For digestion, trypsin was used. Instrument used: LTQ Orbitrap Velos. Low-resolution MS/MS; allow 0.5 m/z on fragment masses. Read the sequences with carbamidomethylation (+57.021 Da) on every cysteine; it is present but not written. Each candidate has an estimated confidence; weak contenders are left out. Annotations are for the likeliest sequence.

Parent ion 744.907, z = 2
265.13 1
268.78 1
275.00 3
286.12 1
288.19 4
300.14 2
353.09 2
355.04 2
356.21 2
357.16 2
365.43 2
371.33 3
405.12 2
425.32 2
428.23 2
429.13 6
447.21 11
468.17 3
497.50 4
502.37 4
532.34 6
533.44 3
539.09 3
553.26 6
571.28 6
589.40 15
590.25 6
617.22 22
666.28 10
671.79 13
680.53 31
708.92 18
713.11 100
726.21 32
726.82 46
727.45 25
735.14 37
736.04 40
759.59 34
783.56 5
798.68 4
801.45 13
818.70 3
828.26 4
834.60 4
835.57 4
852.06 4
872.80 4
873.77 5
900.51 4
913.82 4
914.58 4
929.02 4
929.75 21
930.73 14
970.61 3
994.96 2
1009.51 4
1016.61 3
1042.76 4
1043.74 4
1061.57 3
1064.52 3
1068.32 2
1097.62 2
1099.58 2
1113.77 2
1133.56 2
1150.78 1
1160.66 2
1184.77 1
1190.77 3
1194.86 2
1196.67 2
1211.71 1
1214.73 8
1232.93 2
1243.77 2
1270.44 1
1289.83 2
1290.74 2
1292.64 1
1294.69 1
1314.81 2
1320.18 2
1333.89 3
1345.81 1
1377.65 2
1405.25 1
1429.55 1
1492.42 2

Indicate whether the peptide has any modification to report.
Yes, list cyclisation to pyroglutamate on the N-terminus and oxidation on M4.

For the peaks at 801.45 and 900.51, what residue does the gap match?
The spacing of 99.06 matches valine (V), whose residue mass is 99.07.

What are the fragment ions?
y4 = 502.37, y5 +S = 589.40, y7 +AV = 759.59, y9 +GI = 929.75, y10 +I = 1042.76, b4 = 447.21, b6 +IG = 617.22, b8 +IA = 801.45, b9 +V = 900.51, b12 +SNI = 1214.73, b13 2+ +K = 671.79, y13-H2O 2+ = 680.53, b4-H2O = 429.13, b8-H2O = 783.56, b10-NH3 = 970.61, a5 = 532.34, a13 = 1314.81, precursor-H2O 2+ = 736.04, y5 M+1 = 590.25, y9 M+1 = 930.73

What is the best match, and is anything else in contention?
  [-17.0265]-QSTM[+15.9949]IGIAVSNIKK	confident, 99%